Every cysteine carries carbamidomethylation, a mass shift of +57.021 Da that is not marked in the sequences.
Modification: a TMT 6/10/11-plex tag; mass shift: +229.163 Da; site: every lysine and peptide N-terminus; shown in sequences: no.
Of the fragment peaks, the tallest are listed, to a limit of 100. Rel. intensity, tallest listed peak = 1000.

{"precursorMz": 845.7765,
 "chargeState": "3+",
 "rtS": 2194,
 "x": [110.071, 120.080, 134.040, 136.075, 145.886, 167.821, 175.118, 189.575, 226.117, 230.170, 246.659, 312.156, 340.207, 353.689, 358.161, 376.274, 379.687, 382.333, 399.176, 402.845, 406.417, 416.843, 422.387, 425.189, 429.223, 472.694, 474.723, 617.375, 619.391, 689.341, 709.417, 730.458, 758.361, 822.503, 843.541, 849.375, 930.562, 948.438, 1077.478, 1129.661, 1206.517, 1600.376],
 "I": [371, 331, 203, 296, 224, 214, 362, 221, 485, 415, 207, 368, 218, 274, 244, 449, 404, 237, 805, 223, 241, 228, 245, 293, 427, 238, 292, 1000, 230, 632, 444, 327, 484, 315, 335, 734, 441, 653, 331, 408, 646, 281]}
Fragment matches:
120.080,immonium F
175.118,y1
230.170,cleaved tag
617.375,y5
689.341,b4
730.458,y6
843.541,y7
849.375,b5
930.562,y8
948.438,b6
1077.478,b7
1129.661,y10
1206.517,b8
Sequences that fit:
#1 EAMQCVEELSAQSLLPVFVR | 99%
Elemental formula: C108[13C]4H184N27[15N]O34S2 | Error: +0.0 ppm | Bonds covered: 11 of 19 | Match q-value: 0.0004 | Source protein: Eukaryotic translation initiation factor 4 gamma 3 (EIF4G3, A0A8V0ZAW7) | Measured neutral mass: 2534.308 Da

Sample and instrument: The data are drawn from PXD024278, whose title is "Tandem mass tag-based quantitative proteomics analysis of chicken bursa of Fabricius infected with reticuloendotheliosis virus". Sample: Gallus gallus. Experimental condition: strain: specific-pathogen-free chicken; material: bursa of Fabricius; fraction: 5. Protease for the digest: trypsin. Tandem mass spectra were obtained on Q Exactive Plus by means of HCD fragmentation.